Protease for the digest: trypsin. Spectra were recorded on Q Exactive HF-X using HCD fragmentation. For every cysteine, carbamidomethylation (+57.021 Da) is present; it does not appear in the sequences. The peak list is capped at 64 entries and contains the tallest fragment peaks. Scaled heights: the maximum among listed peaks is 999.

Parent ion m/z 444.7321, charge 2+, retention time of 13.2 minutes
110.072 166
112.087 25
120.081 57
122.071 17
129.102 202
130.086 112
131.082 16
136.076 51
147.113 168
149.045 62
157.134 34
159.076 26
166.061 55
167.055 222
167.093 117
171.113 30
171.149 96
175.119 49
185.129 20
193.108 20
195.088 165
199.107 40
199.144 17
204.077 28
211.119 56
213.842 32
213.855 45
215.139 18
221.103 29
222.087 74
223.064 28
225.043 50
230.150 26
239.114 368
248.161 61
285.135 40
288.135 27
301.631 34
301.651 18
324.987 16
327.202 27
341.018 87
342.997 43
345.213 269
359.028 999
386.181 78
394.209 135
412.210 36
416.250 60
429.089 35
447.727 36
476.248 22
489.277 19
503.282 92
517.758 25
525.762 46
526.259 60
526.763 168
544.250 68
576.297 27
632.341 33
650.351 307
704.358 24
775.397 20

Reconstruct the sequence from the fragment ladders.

The precursor at m/z 444.7321 with charge 2+ has a neutral mass of 887.450 Da.

y-ion ladder, read starting at the C-terminus, from H2O plus a proton (19.018):
y1 147.113: +128.095 = K
y2 248.161: +101.048 = T
y3 345.213: +97.052 = P
y4 416.250: +71.037 = A
y5 503.282: +87.032 = S
y6 650.351: +147.069 = F
Beyond the last y ion, up to the whole peptide (MH+): 238.11 = a gap consistent with H + T

b ions read from the N-terminal end; the starting point is a proton (1.007):
b2 239.114: +238.107 = a gap consistent with H + T
b3 386.181: +147.067 = F
b5 544.250: +158.069 = a gap consistent with A + S, or G + T
Step from the last b ion to MH+ less water: 326.20 = a gap that this step does not resolve

Partial sequence: [238.107 Da]FSAPTK.

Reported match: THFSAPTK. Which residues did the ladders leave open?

238.107 Da is TH, whose residues add up to 238.107.
Calculated mass 887.450 Da; observed 887.450 Da.

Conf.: 99%
Fragment annotation: [(110.072, "H immonium"), (120.081, "F immonium"), (129.102, "y1-H2O"), (130.086, "y1-NH3"), (147.113, "y1"), (211.119, "a2"), (221.103, "b2-H2O"), (230.150, "y2-H2O"), (239.114, "b2"), (248.161, "y2"), (327.202, "y3-H2O"), (345.213, "y3"), (386.181, "b3"), (394.209, "y7++"), (416.250, "y4"), (503.282, "y5"), (544.250, "b5"), (632.341, "y6-H2O"), (650.351, "y6")]